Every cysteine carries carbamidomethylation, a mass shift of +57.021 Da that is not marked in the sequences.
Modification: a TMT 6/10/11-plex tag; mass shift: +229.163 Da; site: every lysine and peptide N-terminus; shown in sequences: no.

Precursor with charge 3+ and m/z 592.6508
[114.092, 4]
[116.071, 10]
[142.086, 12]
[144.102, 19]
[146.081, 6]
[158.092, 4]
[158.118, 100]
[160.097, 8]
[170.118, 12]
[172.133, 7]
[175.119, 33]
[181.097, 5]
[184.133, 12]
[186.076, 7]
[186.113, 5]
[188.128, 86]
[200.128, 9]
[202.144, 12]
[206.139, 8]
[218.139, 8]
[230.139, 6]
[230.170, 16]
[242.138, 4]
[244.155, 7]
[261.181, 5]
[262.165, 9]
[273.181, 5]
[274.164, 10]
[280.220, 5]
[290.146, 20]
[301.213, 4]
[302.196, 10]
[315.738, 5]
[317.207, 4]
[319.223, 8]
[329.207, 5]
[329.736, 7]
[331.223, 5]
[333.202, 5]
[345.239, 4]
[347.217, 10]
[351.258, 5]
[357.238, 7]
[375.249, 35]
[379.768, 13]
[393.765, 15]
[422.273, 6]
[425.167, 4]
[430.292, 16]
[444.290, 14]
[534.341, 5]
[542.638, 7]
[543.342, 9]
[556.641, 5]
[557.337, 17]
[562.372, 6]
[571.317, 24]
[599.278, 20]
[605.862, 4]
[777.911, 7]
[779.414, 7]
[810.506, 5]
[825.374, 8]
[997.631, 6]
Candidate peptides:
1. KAQTPEPM(+15.99)EDR | 0.90
Mods: oxidation on M8
Chemical formula: C69[13C]8H128N18[15N]2O25S
Calculated mass: 1774.9289 Da
Protein match: Coiled-coil domain-containing protein 9B (Ccdc9b, A3KGF9)
Position in protein: 493-503
Order not shown by the fragments: K1-A2, P5-E6, M8-E9
Fragment assignments: y1 175.12; parent-CH4SO+++ 571.32; y2 290.15; y5-CH4SO 599.28; b6++ 557.34; tag ion 230.17; b3++ 393.77; b4++ 444.29; y7-CH4SO 825.37; b2++ 329.74; b7++ 605.86; y1-NH3 158.09

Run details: The analysed material came from Mus musculus. Conditions of this sample: strain: C57BL/6 background; material: tibialis anterior muscle; health: mixed: healthy and Duchenne muscular dystrophy models; multiplexed genotypes: wild type, mdx, mdx52 (3 mice each); fraction: IEF fraction 71. Proteins were digested with trypsin. Peptides were fragmented with HCD and the spectra were recorded on Q Exactive.